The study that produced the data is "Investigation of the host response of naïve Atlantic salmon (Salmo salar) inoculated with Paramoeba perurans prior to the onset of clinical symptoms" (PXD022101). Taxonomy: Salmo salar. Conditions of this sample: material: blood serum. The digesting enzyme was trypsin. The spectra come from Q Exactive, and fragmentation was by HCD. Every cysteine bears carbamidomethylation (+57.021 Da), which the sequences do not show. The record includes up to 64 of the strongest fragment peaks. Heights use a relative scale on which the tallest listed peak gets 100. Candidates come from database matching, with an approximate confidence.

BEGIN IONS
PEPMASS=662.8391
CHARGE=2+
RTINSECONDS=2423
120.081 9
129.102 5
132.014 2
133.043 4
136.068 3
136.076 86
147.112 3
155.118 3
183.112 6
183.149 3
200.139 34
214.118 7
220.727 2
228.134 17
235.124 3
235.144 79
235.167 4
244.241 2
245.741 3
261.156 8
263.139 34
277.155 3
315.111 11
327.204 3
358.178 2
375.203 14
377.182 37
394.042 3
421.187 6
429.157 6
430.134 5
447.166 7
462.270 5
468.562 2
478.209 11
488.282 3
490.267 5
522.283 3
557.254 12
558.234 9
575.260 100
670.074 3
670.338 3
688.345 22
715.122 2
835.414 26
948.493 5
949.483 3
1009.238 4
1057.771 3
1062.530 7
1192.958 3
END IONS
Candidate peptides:
1. YVNIFLPGCNK, near certain, 99%
Modifications: only the fixed ones; Theoretical neutral mass: 1323.6645 Da; Explained intensity: 85%; Bonds covered: 9 of 10; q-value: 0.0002; Protein's organism: Salmo salar; Measured neutral mass: 1323.664 Da
Labelled peaks: 120.081 [immonium F], 129.102 [y1-H2O], 133.043 [immonium C(cam)], 136.076 [immonium Y], 147.112 [y1], 200.139 [int NI-CO], 214.118 [int VN], 228.134 [int NI], 235.144 [a2], 261.156 [y2], 263.139 [b2], 315.111 [int PGC], 327.204 [int VNI], 375.203 [int NIF], 377.182 [b3], 421.187 [y3], 429.157 [int PGCN], 462.270 [a4], 478.209 [y4], 490.267 [b4], 558.234 [y5-NH3], 575.260 [y5], 688.345 [y6], 835.414 [y7], 948.493 [y8]